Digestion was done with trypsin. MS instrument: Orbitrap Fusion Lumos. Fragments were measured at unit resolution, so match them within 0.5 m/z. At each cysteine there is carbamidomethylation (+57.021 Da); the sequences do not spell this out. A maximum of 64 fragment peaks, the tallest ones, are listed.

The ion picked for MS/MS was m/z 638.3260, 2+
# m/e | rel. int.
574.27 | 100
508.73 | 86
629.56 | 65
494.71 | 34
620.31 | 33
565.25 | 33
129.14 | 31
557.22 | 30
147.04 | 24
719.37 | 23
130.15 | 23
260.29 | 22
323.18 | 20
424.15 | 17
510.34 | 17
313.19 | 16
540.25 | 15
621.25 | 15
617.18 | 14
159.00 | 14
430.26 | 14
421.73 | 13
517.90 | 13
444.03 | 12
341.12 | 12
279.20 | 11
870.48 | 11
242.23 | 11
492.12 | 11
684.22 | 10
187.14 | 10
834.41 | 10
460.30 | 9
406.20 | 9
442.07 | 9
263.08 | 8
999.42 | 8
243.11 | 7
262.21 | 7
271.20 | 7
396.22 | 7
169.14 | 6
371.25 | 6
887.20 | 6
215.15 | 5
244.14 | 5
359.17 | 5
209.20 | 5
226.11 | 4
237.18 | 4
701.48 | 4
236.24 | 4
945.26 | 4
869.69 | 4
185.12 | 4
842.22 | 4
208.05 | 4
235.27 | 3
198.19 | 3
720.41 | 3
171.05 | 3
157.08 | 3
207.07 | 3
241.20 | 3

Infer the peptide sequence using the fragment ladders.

Neutral mass 1274.637 Da (precursor m/z 638.3260, 2+).

y series from the C-terminal end, starting value H2O + H+ (19.018):
y1 147.04: +128.02 = K/Q
y2 260.29: +113.25 = L/I
y(n) 719.37: +459.08 = a gap of unknown composition
y(n) 834.41: +115.04 = D
Step from the final y ion to the whole peptide (MH+): 441.23 = a gap of unknown composition

The b series is read from the N-terminus and starts from a proton (1.007):
b2 313.19: +312.18 = a mass that would fit R + R
b4 557.22: +244.03 = maybe D + E, or F + P, or L/I + M, or M(+15.99) + P; order not shown

Between the cleavages of b 313.19 and y 834.41, by the precursor mass: 129.05 = E

Together the steps give [312.18]ED[459.08]L(K/Q), with each open stretch written as its mass. Mass does not tell L from I, so L stands for either.

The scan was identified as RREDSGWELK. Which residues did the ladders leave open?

RR weighs 312.202, for the gap of 312.18.
SGWE weighs 459.175, for the gap of 459.08.
The whole peptide comes to 1274.637 Da, against 1274.637 measured.

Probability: 0.99
Assignments: 147.04 -> y1+, 260.29 -> y2+, 719.37 -> y6+, 834.41 -> y7+, 313.19 -> b2+, 557.22 -> b4+, 508.73 -> b8++, 565.25 -> b9++, 242.23 -> y2-H2O+, 371.25 -> y3-H2O+, 424.15 -> b3-H2O+, 540.25 -> b4-NH3+, 684.22 -> b6-NH3+, 999.42 -> b8-NH3+, 129.14 -> a1+, 629.56 -> precursor-H2O++, 159.00 -> immonium W, 720.41 -> y6+ iso1